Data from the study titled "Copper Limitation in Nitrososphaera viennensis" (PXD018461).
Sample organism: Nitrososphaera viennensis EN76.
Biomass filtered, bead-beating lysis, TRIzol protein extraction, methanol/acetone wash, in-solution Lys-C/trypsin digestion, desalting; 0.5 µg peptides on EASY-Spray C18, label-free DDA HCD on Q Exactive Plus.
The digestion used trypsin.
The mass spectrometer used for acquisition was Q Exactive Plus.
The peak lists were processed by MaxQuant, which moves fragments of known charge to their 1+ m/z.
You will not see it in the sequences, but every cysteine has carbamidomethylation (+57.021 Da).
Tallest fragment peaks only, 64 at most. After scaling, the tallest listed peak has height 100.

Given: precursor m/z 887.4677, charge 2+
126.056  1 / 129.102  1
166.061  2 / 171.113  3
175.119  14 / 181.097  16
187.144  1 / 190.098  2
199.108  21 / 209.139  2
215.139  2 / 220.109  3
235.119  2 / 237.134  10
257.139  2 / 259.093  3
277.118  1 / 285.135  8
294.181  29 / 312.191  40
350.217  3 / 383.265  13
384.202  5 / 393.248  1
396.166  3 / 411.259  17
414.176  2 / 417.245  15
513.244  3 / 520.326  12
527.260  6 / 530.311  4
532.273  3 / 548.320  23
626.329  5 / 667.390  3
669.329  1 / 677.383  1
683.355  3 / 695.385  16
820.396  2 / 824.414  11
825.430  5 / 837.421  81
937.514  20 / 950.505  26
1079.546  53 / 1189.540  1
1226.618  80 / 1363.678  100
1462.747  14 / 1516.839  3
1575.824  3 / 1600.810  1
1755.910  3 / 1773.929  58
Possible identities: {"PTIVHFEIPAHDIER": "secure"}
Modifications: none
Molecular formula: C81H124N22O23
Mass error: -0.1 ppm
Share of listed intensity explained: 94%
Bonds covered: 11 of 14
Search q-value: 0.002
From protein: Putative glyoxalase/bleomycin resistance domain protein (NVIE_014480, A0A060HGD4)
Measured neutral mass: 1772.921 Da
Order not shown by the fragments: P1-T2, P9-A10, I13-E14
Marked peaks: 171.113 a2 | 175.119 y1 | 181.097 b2-H2O | 187.144 TI-CO internal | 199.108 b2 | 209.139 VH-CO internal | 215.139 TI internal | 237.134 VH internal | 257.139 HF-CO internal | 277.118 FE internal | 285.135 HF internal | 294.181 b3-H2O | 312.191 b3 | 350.217 IVH internal | 383.265 a4 | 384.202 VHF internal | 393.248 b4-H2O | 396.166 HFE-H2O internal | 411.259 b4 | 414.176 HFE internal | 417.245 y3 | 513.244 VHFE internal | 520.326 a5 | 527.260 HFEI internal | 530.311 b5-H2O | 532.273 y4 | 548.320 b5 | 667.390 a6 | 669.329 y5 | 677.383 b6-H2O | 695.385 b6 | 820.396 y7-NH3 | 837.421 y7 | 937.514 b8 | 950.505 y8 | 1079.546 y9 | 1226.618 y10 | 1363.678 y11 | 1462.747 y12 | 1575.824 y13 | 1773.929 parent